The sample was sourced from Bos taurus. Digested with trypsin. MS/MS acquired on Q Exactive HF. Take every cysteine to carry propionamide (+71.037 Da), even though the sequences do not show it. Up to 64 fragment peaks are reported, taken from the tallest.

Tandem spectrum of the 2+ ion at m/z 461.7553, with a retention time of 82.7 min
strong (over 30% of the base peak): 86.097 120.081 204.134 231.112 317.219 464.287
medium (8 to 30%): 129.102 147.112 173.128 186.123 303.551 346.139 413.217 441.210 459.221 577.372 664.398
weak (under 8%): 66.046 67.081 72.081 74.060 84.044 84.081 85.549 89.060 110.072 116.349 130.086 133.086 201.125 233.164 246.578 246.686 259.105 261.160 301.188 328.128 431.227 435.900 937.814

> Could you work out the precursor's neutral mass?
The m/z less the proton mass (1.00728), all multiplied by 2, is 921.496 Da.

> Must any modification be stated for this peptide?
Yes. Modification entry: cyclisation to pyroglutamate on the N-terminus.

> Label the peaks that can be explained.
147.112 is y1, 204.134 is y2, 317.219 is y3, 464.287 is y4, 577.372 is y5, 664.398 is y6, 259.105 is b2, 346.139 is b3, 459.221 is b4, 129.102 is y1-H2O, 130.086 is y1-NH3, 186.123 is y2-H2O, 328.128 is b3-H2O, 441.210 is b4-H2O, 84.044 is a1, 231.112 is a2, 431.227 is a4, 173.128 is int SL-CO, 201.125 is int SL, 233.164 is int LF-CO, 261.160 is int LF, 84.081 is immonium K-NH3, 86.097 is immonium L/I, 120.081 is immonium F

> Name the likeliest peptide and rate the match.
(-17.03)-QFSLFLGK - 99%

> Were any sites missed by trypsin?
No site was missed.